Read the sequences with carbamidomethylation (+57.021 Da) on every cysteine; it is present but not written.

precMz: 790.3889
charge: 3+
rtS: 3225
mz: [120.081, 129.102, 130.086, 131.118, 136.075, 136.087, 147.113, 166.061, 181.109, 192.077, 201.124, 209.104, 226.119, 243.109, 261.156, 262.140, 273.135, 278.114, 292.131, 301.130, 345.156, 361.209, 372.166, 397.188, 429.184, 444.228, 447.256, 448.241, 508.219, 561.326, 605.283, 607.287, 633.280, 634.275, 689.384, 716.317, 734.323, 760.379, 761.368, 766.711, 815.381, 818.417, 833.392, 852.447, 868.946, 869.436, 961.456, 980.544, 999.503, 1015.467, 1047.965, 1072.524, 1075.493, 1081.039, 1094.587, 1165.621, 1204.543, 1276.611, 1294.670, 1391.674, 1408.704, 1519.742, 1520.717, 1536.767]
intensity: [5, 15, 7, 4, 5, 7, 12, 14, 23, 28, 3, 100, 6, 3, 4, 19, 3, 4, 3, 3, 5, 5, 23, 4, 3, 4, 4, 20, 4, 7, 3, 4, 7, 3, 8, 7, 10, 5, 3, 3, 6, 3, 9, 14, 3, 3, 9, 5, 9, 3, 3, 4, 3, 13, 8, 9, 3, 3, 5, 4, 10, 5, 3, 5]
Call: AHYGGFTVQNEANKYQISVN(+0.98)K (near certain)
Chemical formula: C105H157N29O34 | Precursor mass error: +0.0 ppm | Share of listed intensity explained: 80% | Bonds covered: 19 of 20 | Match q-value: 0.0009 | Protein match: Fibrinogen beta chain (FGB, P02675) | Location: 354-374 | Protein's organism: Homo sapiens | Observed mass: 2368.145 Da | Stretches of unproven order: G5-F6
Interpreted peaks:
mz,ion
120.08,imm. F
129.10,y1-H2O
130.09,y1-NH3
136.08,imm. Y
147.11,y1
181.11,y3^2+
201.12,int(TV)
209.10,b2
243.11,int(QN)
262.14,y2
273.14,int(HY-CO)
278.11,int(YGG)
292.13,int(YQ)
301.13,int(HY)
361.21,y3
372.17,b3
429.18,b4
448.24,y4
561.33,y5
605.28,a6
633.28,b6
689.38,y6
716.32,b7-H2O
734.32,b7
760.38,y13-NH3^2+
766.71,y20^3+
815.38,b8-H2O
818.42,y14^2+
833.39,b8
852.45,y7
868.95,y15^2+
961.46,b9
980.54,y8
999.50,y18^2+
1072.52,y19-NH3^2+
1075.49,b10
1081.04,y19^2+
1094.59,y9
1165.62,y10
1204.54,b11
1294.67,y11
1391.67,y12-NH3
1408.70,y12
1519.74,y13-NH3
1536.77,y13

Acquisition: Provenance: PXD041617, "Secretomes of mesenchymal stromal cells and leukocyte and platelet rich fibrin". The sample comes from Homo sapiens. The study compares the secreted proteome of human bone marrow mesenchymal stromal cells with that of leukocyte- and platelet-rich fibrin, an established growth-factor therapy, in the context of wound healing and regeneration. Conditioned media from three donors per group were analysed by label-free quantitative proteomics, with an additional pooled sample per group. Experimental condition: material: L-PRF conditioned medium; extract: conditioned medium, 3 kDa ultrafiltration. Digestion: trypsin. Fragmentation was carried out by HCD, with LTQ Orbitrap Elite as the instrument.